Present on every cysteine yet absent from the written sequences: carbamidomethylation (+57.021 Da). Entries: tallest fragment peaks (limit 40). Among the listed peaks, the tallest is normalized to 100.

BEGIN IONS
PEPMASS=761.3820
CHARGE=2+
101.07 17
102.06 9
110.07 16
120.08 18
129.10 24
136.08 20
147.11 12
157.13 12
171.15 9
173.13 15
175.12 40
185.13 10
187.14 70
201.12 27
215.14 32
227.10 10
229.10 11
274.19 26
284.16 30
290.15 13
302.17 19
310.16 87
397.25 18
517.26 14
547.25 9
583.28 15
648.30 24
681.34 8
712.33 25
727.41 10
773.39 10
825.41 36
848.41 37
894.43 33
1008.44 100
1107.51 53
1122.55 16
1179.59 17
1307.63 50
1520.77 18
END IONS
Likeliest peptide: TISLVCSLTQEDR, 99%
Calculated mass: 1520.7505 Da; Precursor error: -0.7 ppm; Explained intensity: 55%; Protein match: Calpain, putative cysteine peptidase, Clan CA, family C2, putative (TB927.1.2120, Q4GZ09); Organism: Trypanosoma brucei; Observed mass: 1520.749 Da
Annotation: Q immonium = 101.07 | E immonium = 102.06 | internal-IS-CO = 173.13 | y1 = 175.12 | a2 = 187.14 | internal-IS = 201.12 | b2 = 215.14 | b3-H2O = 284.16 | y2 = 290.15 | b3 = 302.17 | b4-H2O = 397.25 | y4 = 547.25 | y5 = 648.30 | y7 = 848.41 | y8 = 1008.44 | y9 = 1107.51 | y11 = 1307.63

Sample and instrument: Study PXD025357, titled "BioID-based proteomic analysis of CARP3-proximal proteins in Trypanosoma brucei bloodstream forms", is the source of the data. The sample material stems from Trypanosoma brucei. Sample details: material: cells; time: bloodstream form. Proteins were subjected to digestion with trypsin. Acquisition was done on Q Exactive. Processing: isotope clusters collapsed and converted to charge 1; other peaks left as measured.